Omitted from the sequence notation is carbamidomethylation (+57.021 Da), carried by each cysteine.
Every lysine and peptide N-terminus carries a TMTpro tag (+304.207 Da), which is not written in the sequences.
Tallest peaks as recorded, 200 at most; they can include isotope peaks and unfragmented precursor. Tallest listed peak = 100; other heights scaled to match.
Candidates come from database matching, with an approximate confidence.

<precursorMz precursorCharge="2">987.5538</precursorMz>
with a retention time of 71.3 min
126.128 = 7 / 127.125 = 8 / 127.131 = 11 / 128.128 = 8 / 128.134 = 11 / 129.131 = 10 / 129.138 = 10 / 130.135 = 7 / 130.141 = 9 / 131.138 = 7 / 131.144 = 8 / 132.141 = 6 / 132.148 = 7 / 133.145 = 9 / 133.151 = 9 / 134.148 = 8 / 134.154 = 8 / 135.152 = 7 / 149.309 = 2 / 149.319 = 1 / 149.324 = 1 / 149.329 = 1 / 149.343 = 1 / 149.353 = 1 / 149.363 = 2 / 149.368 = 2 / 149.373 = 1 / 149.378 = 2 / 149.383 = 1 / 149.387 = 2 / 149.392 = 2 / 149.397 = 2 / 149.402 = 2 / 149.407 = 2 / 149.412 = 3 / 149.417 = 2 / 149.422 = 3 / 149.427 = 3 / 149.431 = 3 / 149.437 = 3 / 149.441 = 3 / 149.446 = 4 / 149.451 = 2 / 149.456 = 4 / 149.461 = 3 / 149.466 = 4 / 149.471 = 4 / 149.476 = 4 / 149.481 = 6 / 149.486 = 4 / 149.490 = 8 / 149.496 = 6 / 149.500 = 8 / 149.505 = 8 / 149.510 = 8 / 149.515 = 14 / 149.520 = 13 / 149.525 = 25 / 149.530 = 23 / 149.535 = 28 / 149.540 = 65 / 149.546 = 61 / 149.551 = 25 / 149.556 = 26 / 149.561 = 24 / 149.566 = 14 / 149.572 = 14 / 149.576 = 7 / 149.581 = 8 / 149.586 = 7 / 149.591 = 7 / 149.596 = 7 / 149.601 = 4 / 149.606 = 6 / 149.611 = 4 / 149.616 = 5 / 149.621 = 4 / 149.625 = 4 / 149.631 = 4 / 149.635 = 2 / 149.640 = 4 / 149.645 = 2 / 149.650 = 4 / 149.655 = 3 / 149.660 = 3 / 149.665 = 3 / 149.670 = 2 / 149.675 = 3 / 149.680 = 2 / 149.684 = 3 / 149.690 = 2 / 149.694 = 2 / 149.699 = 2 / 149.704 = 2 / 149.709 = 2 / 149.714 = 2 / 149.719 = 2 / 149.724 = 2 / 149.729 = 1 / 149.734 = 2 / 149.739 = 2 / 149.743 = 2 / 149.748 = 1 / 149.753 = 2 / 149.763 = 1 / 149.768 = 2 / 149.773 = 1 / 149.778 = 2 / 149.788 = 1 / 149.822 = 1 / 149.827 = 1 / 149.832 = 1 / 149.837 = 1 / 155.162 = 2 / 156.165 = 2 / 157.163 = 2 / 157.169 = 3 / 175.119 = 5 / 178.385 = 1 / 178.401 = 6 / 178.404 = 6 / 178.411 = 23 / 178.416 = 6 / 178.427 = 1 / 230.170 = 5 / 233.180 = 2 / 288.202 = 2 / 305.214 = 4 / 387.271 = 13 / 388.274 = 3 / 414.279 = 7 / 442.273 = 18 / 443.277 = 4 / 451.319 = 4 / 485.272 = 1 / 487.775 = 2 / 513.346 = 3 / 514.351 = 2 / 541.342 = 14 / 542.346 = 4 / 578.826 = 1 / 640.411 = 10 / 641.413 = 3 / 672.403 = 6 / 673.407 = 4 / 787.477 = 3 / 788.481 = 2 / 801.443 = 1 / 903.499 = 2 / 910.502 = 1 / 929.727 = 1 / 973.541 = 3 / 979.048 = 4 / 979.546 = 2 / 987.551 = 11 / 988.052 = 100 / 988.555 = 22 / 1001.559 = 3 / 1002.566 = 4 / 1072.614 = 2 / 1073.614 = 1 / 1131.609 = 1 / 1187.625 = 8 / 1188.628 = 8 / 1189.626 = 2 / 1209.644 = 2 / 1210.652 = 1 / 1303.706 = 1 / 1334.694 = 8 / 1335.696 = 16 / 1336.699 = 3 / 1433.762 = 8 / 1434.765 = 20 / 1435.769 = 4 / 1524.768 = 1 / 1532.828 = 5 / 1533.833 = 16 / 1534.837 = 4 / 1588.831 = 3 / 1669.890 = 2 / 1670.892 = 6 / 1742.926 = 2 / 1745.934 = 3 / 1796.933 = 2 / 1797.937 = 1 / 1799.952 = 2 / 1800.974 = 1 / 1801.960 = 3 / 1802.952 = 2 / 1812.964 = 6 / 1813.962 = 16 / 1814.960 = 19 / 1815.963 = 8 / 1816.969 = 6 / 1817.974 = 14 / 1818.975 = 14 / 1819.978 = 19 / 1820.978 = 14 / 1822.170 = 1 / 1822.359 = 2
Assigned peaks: b1 = 442.27 | b2 = 541.34 | y3 = 387.27 | reporter ion = 127.13 | reporter ion = 128.13 | prec++ = 987.55 | reporter ion = 129.13 | b3 = 640.41 | reporter ion = 129.14 | reporter ion = 133.15 | reporter ion = 130.14 | reporter ion = 133.15 | y11 M+1 = 1188.63 | reporter ion = 131.14 | reporter ion = 134.15 | reporter ion = 134.15 | y13 = 1433.76 | reporter ion = 128.13 | y12 = 1334.69 | reporter ion = 127.13 | y11 = 1187.63 | reporter ion = 135.15 | a1 = 414.28 | reporter ion = 132.15 | reporter ion = 131.14 | reporter ion = 130.14 | reporter ion = 126.13 | y6 = 672.40 | reporter ion = 132.14 | y1 = 175.12 | y14 = 1532.83 | cleaved tag = 305.21 | b2 M+1 = 542.35 | y9 M+1 = 1002.57 | b1 M+1 = 443.28 | y6 M+1 = 673.41 | y9 = 1001.56 | b6 = 973.54 | b3 M+1 = 641.41 | y3 M+1 = 388.27 | a2 = 513.35 | b4 = 787.48 | b4 M+1 = 788.48 | y11 M+2 = 1189.63 | b7 = 1072.61 | a2 M+1 = 514.35 | y2 = 288.20 | b7 M+1 = 1073.61 | y4-NH3 = 485.27 | y7 = 801.44
Putative peptide: HVVFGEVTEGLDVLR (high, 90%)
Formula: C83[13C]7H145N21[15N]2O26 | Calculated monoisotopic mass: 1973.0907 Da | Error: +1.2 ppm | Matched intensity: 24% | Cleavages seen: 11 of 14 | From protein: Peptidyl-prolyl cis-trans isomerase E (PPIE, Q9UNP9) | Protein positions: 262-276 | Taxon: Homo sapiens | Observed mass: 1973.093 Da | Stretches of unproven order: G5-E6, G10-D12

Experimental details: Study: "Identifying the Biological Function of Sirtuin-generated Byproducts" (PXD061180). Organism: Homo sapiens. Experimental condition: strain: HCT116; material: cell lysate; extract: soluble fraction after 48-58 °C heat gradient; multiplexed treatments: water control, O-acetyl-ADP-ribose, ADP-ribose, nicotinamide, NAD, AMP (1 mM each). Proteins were subjected to digestion with trypsin. Acquisition: HCD on Orbitrap Fusion Lumos.